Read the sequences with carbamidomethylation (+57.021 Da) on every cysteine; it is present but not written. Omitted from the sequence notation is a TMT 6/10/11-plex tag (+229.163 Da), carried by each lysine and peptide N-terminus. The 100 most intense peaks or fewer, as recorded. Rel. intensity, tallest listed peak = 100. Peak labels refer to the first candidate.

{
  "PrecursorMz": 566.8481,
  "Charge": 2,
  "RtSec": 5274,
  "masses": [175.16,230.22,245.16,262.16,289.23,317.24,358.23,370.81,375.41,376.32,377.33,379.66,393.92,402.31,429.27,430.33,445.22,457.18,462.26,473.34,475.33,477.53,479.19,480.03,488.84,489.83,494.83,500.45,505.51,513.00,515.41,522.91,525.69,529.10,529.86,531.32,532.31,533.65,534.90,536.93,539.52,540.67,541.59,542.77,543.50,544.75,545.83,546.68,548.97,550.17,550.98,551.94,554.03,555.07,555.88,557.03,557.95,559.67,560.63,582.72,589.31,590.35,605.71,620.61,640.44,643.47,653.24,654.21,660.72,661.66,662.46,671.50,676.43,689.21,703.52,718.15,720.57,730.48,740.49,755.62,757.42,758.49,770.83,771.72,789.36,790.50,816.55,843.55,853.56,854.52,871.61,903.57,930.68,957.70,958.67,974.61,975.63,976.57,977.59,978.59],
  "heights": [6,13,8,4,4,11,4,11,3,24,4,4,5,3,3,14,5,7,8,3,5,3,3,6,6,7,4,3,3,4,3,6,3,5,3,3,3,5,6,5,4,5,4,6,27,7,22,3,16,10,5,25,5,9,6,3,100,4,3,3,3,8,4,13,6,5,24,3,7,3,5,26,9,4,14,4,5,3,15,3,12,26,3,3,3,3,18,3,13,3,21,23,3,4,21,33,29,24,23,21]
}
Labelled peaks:
* 557.95 = p-H2O++
* 543.50 = b(3)
* 671.50 = b(4)
* 758.49 = b(5)
* 958.67 = b(7)
* 871.61 = b(6)
* 816.55 = y(7)
* 740.49 = b(5)-H2O
* 430.33 = b(2)
* 703.52 = y(6)
* 853.56 = b(6)-H2O
* 317.24 = b(1)
* 245.16 = y(2)-NH3
* 590.35 = y(5)
* 462.26 = y(4)
* 175.16 = y(1)
* 289.23 = a(1)
* 262.16 = y(2)
* 358.23 = y(3)-NH3
* 402.31 = a(2)
* 375.41 = y(3)
* 515.41 = a(3)
Candidates, best first:
1) SLLQSLSR (0.99)
Mods: only the fixed ones
Formula: C46[13C]4H90N13[15N]O15
Monoisotopic mass: 1131.6815 Da
Intensity explained: 38%
Cleavages seen: 7 of 7
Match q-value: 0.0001
Protein match: Unconventional myosin-IXb (MYO9B, Q13459)
Measured neutral mass: 1131.682 Da
Order taken from the database: none

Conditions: Species of origin: Homo sapiens. Conditions of this sample: run type: fraction series; strain: Jurkat; material: cells; health: T-cell acute lymphoblastic leukemia cell line; time: 4 hours; tmt channels: vehicle (DMSO) x3, ALV1 1 µM, ALV2 1 µM; fraction: 14. Proteins were digested with trypsin. Measured on Orbitrap Fusion Lumos (CID). Fragment tolerance: 0.5 m/z.